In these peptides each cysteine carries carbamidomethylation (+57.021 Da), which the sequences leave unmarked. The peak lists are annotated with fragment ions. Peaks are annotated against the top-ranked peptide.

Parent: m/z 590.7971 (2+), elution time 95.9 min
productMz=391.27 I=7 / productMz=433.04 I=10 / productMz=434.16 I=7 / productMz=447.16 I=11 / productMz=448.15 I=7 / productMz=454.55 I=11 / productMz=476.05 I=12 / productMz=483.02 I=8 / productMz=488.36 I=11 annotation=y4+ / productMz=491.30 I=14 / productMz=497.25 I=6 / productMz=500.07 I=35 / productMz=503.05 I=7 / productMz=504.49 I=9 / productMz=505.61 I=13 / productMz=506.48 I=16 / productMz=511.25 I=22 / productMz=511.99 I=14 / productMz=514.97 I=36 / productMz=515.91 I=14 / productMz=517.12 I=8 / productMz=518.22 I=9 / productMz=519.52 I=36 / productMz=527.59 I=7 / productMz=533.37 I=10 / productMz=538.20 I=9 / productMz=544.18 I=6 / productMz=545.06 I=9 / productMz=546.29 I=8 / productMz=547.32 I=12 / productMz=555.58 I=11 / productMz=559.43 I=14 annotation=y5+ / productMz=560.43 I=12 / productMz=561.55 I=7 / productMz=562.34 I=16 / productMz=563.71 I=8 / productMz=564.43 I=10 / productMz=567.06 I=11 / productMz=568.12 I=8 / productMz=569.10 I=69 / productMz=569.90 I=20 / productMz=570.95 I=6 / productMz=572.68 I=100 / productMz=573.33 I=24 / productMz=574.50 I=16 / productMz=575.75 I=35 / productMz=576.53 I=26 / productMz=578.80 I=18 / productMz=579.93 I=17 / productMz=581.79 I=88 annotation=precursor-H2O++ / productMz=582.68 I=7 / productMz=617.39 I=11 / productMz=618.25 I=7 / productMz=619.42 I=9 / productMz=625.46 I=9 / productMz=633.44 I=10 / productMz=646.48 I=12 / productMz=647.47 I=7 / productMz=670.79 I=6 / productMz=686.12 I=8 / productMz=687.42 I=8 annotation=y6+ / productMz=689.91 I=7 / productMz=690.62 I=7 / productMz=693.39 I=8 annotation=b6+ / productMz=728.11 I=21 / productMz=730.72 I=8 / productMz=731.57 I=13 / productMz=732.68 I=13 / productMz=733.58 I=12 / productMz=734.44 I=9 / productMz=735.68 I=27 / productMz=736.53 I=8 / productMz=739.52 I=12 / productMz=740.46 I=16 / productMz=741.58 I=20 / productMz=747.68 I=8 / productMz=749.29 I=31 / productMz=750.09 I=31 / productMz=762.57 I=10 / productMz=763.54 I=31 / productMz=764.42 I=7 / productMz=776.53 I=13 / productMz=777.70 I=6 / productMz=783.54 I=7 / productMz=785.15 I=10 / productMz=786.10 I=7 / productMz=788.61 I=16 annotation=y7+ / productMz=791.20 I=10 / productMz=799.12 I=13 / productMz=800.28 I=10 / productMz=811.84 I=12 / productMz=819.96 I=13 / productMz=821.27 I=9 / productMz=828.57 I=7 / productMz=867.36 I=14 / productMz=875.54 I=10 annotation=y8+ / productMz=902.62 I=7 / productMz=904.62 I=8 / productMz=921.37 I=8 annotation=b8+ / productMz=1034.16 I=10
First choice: (+43.01)-DFSTQADILK (25%)
Neutral mass: 1179.580 Da

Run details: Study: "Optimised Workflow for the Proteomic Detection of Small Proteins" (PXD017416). Sample species: Bacillus subtilis subsp. subtilis str. 168. The peptides come from proteins digested with trypsin. Fragmentation method: CID. The fragment scans are low resolution (about ±0.5 m/z).